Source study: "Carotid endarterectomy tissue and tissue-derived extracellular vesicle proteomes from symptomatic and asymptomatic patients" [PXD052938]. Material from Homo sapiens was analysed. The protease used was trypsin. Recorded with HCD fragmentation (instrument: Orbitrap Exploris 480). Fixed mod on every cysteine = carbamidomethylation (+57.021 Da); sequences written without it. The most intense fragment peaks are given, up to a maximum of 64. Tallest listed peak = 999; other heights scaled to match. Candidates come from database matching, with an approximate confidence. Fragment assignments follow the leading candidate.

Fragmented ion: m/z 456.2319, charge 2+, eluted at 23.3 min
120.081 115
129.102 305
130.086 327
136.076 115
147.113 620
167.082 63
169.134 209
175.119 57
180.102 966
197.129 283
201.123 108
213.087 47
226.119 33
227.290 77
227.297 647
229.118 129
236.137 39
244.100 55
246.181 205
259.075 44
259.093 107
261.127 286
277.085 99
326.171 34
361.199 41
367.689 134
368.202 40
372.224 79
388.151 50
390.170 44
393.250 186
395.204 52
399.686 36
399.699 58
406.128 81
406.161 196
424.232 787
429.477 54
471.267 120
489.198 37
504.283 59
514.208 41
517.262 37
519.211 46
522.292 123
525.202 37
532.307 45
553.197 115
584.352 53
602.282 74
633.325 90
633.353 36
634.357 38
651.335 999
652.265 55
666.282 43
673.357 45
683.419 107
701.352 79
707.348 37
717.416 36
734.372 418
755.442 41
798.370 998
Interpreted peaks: 147.113 is y1 +K, 246.181 is y2 +V, 393.250 is y3 +F, 522.292 is y4 +E, 651.335 is y5 +E, 326.171 is y5++, 798.370 is y6 +M[Oxidation], 399.686 is y6++, 261.127 is b2 +LM[Oxidation], 390.170 is b3 +E, 519.211 is b4 +E, 666.282 is b5 +F, 129.102 is y1-H2O, 130.086 is y1-NH3, 504.283 is y4-H2O, 633.325 is y5-H2O, 734.372 is y6-CH4SO, 367.689 is y6-CH4SO++, 197.129 is b2-CH4SO, 602.282 is b5-CH4SO, 701.352 is b6-CH4SO, 424.232 is parent-CH4SO++, 388.151 is int EEF-H2O, 406.128 is int M[Oxidation]EE, 406.161 is int EEF, 553.197 is int M[Oxidation]EEF, 120.081 is immonium F
First choice: LM[Oxidation]EEFVK
ID confidence: firm, 99%
Chemical formula: C41H66N8O13S
Cleavages seen: 6 of 6
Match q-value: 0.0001
Residues whose order the peaks leave open: none